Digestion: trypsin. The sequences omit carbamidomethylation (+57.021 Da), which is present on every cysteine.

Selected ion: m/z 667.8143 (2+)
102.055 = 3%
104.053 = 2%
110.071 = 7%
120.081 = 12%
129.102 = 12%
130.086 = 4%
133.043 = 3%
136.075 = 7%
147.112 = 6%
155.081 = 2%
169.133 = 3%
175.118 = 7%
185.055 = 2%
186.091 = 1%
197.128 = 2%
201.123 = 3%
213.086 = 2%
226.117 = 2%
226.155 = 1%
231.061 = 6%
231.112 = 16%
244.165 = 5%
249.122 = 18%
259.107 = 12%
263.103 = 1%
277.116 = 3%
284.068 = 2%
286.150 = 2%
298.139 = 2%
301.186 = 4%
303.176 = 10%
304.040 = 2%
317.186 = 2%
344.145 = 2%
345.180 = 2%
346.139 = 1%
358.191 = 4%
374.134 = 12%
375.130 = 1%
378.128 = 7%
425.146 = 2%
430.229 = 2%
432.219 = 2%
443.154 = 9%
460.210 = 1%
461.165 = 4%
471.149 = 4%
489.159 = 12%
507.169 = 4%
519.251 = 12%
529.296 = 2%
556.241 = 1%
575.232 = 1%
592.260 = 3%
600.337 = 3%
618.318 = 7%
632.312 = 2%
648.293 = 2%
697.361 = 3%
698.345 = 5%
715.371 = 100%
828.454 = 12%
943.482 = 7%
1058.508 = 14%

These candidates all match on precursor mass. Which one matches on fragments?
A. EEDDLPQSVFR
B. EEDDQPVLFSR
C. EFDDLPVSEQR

EFDDLPVSEQR, candidate C. Matched b and y ions stand at 1 for A, 1 for B and 12 for C.

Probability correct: 99%
Peak identities: 175.12: y1, 303.18: y2, 432.22: y3, 519.25: y4, 618.32: y5, 715.37: y6, 358.19: y6++, 828.45: y7, 943.48: y8, 1058.51: y9, 277.12: b2, 507.17: b4, 286.15: y2-NH3, 697.36: y6-H2O, 698.35: y6-NH3, 259.11: b2-H2O, 374.13: b3-H2O, 489.16: b4-H2O, 102.06: a1, 249.12: a2, 169.13: internal PV-CO, 197.13: internal PV, 231.06: internal DD, 263.10: internal FD, 344.15: internal DDL, 378.13: internal FDD, 120.08: imm F